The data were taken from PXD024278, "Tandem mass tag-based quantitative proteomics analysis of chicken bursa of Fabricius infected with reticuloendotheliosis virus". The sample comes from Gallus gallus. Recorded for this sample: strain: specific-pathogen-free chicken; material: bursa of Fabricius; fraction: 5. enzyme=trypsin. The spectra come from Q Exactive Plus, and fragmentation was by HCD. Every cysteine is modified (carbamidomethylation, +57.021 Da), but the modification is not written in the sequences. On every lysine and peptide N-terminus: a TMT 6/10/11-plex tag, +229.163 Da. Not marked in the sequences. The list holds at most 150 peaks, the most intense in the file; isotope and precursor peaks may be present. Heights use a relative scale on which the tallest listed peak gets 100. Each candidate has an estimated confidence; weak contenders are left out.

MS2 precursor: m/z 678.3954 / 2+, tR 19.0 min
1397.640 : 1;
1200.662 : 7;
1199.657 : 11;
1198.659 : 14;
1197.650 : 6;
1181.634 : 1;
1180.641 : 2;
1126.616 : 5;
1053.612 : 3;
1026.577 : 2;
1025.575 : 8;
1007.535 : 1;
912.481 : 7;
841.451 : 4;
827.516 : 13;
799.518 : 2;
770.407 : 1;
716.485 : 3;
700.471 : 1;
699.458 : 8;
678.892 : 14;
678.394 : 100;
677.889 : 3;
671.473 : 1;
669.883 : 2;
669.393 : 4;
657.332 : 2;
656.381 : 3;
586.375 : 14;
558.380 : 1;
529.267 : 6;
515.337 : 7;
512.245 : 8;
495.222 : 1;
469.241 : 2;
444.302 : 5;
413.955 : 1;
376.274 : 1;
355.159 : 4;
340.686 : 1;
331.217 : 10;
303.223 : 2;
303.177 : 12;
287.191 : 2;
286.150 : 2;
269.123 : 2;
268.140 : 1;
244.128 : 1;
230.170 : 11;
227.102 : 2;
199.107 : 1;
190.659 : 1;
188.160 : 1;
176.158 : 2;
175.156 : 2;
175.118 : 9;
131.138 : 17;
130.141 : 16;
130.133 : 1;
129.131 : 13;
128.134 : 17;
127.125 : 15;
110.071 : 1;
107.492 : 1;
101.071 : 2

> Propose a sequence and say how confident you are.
{"TLAALQPEQR": "very high"}

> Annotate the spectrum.
678.39  precursor++
128.13  reporter ion
131.14  reporter ion
130.14  reporter ion
127.13  reporter ion
586.38  b4+
678.89  precursor++ iso1
827.52  b6+
129.13  reporter ion
303.18  y2+
230.17  intact tag
331.22  b1+
175.12  y1+
512.25  y4-NH3+
699.46  b5+
1025.58  y9+
515.34  b3+
912.48  y8+
529.27  y4+
444.30  b2+
841.45  y7+
355.16  int. QPE
669.39  precursor-H2O++
1053.61  b8+
227.10  int. PE
286.15  y2-NH3+
657.33  y5+
303.22  a1+
101.07  Q immonium
1026.58  y9+ iso1
669.88  precursor-NH3++
799.52  a6+
558.38  a4+
770.41  y6+
130.13  reporter ion
199.11  int. PE-CO